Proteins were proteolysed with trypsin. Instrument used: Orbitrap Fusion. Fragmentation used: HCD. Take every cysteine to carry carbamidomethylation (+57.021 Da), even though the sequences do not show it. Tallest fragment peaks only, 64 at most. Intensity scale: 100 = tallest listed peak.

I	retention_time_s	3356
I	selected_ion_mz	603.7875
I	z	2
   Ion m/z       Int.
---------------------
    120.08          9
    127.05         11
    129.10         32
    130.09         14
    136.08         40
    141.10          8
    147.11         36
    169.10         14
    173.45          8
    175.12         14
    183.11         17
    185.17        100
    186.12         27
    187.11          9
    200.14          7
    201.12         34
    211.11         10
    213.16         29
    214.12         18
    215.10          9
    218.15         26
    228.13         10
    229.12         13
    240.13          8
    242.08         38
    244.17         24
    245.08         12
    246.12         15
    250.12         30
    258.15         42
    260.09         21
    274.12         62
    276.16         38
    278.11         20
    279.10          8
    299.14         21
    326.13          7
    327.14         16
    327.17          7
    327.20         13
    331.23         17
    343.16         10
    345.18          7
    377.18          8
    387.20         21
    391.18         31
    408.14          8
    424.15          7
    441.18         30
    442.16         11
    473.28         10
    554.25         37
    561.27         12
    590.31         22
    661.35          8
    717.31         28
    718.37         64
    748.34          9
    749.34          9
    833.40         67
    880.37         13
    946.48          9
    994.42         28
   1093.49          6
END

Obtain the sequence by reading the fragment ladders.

The neutral mass calculated from the precursor m/z 603.7875 and charge 2+ is 1205.560 Da.

y series from the C-terminal end, starting value H2O + H+ (19.018):
y1 147.11: +128.09 = K
y2 276.16: +129.05 = E
y3 391.18: +115.02 = D
y4 554.25: +163.07 = Y
y5 717.31: +163.06 = Y
y6 880.37: +163.06 = Y
y7 994.42: +114.05 = N
y8 1093.49: +99.07 = V
Mass difference, last y ion to MH+: 113.08 = L/I

b series (read from the N-terminus; start 1.007, a proton):
b2 213.16: +212.15 = a gap that fits L/I + V (order open)
b3 327.20: +114.04 = N

Peptide: IVNYYYDEK | calculated mass: 1205.560 Da. The ladders do not distinguish L from I.

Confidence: secure
Interpreted peaks: 129.10 y1-18 | 130.09 y1-17 | 136.08 immonium Y | 147.11 y1 | 185.17 a2 | 213.16 b2 | 258.15 y2-18 | 276.16 y2 | 327.20 b3 | 377.18 VNY internal | 391.18 y3 | 408.14 YDE internal | 441.18 NYY internal | 442.16 YYD internal | 554.25 y4 | 717.31 y5 | 880.37 y6 | 994.42 y7 | 1093.49 y8